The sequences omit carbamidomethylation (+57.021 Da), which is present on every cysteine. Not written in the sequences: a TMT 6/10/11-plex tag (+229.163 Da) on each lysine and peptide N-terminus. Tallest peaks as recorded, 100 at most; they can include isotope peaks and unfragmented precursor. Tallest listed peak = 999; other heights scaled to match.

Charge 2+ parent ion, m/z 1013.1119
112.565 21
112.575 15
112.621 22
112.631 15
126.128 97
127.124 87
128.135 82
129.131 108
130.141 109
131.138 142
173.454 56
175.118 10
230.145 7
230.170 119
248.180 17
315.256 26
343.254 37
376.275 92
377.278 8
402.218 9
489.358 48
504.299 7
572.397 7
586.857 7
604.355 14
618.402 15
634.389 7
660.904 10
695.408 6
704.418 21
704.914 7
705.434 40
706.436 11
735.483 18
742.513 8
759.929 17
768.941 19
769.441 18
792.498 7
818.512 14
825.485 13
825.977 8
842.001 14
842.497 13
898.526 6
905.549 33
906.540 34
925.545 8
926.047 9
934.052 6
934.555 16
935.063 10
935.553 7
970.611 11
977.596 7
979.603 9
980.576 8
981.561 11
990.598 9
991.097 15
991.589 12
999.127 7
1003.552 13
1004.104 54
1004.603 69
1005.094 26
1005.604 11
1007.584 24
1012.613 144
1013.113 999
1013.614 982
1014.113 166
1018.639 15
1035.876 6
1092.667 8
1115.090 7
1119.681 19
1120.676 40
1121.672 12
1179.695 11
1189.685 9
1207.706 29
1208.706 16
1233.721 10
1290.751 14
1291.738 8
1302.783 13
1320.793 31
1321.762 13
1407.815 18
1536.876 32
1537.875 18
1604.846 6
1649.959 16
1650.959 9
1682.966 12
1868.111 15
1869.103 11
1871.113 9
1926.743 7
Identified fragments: 376.275 (y1+) | 489.358 (y2+) | 705.434 (y4+) | 818.512 (y5+) | 905.549 (y6+) | 1018.639 (y7+) | 1291.738 (y10+) | 1007.584 (b5+) | 1120.676 (b6+) | 1207.706 (b7+) | 604.355 (b7++) | 1320.793 (b8+) | 660.904 (b8++) | 1536.876 (b10+) | 768.941 (b10++) | 1649.959 (b11+) | 825.485 (b11++) | 1189.685 (b7-H2O+) | 1302.783 (b8-H2O+) | 759.929 (b10-H2O++) | 979.603 (a5+) | 1004.104 (prec-H2O++) | 1013.113 (prec++) | 230.170 (tag ion) | 126.128 (reporter) | 127.124 (reporter) | 128.135 (reporter) | 129.131 (reporter) | 130.141 (reporter) | 131.138 (reporter) | 377.278 (y1+ M+1) | 706.436 (y4+ M+1) | 769.441 (b10++ M+1) | 1004.603 (prec-H2O++ M+1) | 1013.614 (prec++ M+1) | 1014.113 (prec++ M+2) | 1121.672 (b6+ M+1) | 1208.706 (b7+ M+1) | 1537.875 (b10+ M+1) | 1650.959 (b11+ M+1)
Ranked matches:
#1 FKSGEISIESIK - 0.55
#2 FKSGEISEISIK - 0.15
Neutral mass: 2024.209 Da

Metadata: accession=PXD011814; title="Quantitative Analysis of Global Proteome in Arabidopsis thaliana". The sample analysed here came from Arabidopsis thaliana. Sample details: material: seedling. Digestion: trypsin. Tandem mass spectra were obtained on Q Exactive by means of HCD fragmentation.